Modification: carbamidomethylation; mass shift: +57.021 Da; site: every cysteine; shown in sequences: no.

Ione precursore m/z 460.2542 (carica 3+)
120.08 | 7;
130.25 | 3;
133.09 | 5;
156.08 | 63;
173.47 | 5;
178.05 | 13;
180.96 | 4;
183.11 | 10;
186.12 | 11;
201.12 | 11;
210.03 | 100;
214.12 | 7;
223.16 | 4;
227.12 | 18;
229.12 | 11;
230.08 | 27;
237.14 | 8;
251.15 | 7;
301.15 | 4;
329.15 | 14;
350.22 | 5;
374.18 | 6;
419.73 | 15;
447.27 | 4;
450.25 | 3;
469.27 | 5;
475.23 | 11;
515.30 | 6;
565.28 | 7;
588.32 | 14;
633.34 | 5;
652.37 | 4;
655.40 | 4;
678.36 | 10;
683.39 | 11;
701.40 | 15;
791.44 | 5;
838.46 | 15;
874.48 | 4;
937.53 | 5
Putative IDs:
* LDNVVHLLTFAH, probability 99%
Bond coverage: 10 of 11
Ion assignments: y1 = 156.08, y2 = 227.12, y3 = 374.18, y4 = 475.23, y5 = 588.32, y6 = 701.40, y7 = 838.46, y7(2+) = 419.73, y8 = 937.53, y8(2+) = 469.27, y11(2+) = 633.34, b2 = 229.12, b6 = 678.36, b7 = 791.44, y6-18 = 683.39, a2 = 201.12, internal-NV-28 = 186.12, internal-NV = 214.12, internal-HL-28 = 223.16, internal-DN = 230.08, internal-VH = 237.14, internal-HL = 251.15, internal-DNV = 329.15, internal-VHL = 350.22, internal-NVVH = 450.25, imm F = 120.08

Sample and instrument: Sampled organism(s): Candidatus Kuenenia stuttgartensis. Sample conditions: run type: fraction series; strain: CSTR1; material: cell extract; extract: size exclusion fraction F4 (0.5 mL); fraction: F4. enzyme=trypsin. The measurements used Orbitrap Fusion as the mass spectrometer and HCD for fragmentation.